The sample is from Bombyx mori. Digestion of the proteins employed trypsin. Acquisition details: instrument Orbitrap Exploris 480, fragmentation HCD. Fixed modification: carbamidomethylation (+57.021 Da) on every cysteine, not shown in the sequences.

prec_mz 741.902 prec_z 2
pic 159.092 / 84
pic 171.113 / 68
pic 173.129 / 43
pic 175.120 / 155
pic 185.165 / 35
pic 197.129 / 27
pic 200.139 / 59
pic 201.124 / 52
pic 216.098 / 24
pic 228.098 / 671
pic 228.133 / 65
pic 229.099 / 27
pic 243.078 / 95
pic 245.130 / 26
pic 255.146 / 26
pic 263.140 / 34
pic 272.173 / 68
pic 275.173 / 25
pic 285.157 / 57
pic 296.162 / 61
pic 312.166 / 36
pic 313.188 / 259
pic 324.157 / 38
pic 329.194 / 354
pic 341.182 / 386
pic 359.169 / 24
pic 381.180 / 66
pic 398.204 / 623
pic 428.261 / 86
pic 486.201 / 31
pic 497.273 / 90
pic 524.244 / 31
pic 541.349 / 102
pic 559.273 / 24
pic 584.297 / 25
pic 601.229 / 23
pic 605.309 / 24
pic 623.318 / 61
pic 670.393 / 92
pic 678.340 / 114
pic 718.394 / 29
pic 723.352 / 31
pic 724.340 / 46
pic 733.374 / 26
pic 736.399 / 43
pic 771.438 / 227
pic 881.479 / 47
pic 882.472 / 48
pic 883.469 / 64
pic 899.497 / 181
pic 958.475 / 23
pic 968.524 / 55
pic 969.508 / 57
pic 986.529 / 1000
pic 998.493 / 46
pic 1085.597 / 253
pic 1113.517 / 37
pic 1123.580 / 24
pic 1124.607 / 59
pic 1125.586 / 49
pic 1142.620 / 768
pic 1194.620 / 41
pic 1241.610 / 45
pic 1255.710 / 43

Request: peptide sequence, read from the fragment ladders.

With m/z 741.902 and charge 2+, the precursor has a neutral mass of 1481.789 Da.

y series from the C-terminal end, starting value H2O + H+ (19.018):
y1 175.120: +156.102 = R
y2 272.173: +97.053 = P
y3 329.194: +57.021 = G
y4 428.261: +99.067 = V
y5 541.349: +113.088 = L/I
y6 670.393: +129.044 = E
y7 771.438: +101.045 = T
y8 899.497: +128.059 = Q
y9 986.529: +87.032 = S
y10 1085.597: +99.068 = V
y11 1142.620: +57.023 = G
y12 1255.710: +113.090 = L/I
Step from the final y ion to the whole peptide (MH+): 227.09 = a gap of unknown composition

b fragments, read from the N-terminus, starting with one proton (1.007):
b(n) 228.098: +227.091 = a gap of unknown composition
b(n) 341.182: +113.084 = L/I
b(n) 398.204: +57.022 = G
b(n) 497.273: +99.069 = V

These steps get as far as [227.091]LGVSQTELVGPR, leaving the gaps open. Any L could be I.

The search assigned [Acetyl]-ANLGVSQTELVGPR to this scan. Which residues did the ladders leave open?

[Acetyl]-AN accounts for the 227.091 gap (calc. 227.091).
Total: 1481.784 Da calculated, 1481.789 Da from the precursor.

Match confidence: 99%
Peak identities:
171.113 → LG internal
175.120 → y1
200.139 → NL-CO internal
216.098 → SQ internal
228.098 → b2
228.133 → NL internal
255.146 → y2-NH3
272.173 → y2
285.157 → NLG internal
312.166 → y3-NH3
313.188 → a3
324.157 → b3-NH3
329.194 → y3
341.182 → b3
381.180 → b4-NH3
398.204 → b4
428.261 → y4
497.273 → b5
541.349 → y5
670.393 → y6
771.438 → y7
881.479 → y8-H2O
882.472 → y8-NH3
899.497 → y8
968.524 → y9-H2O
969.508 → y9-NH3
986.529 → y9
1085.597 → y10
1124.607 → y11-H2O
1125.586 → y11-NH3
1142.620 → y11
1255.710 → y12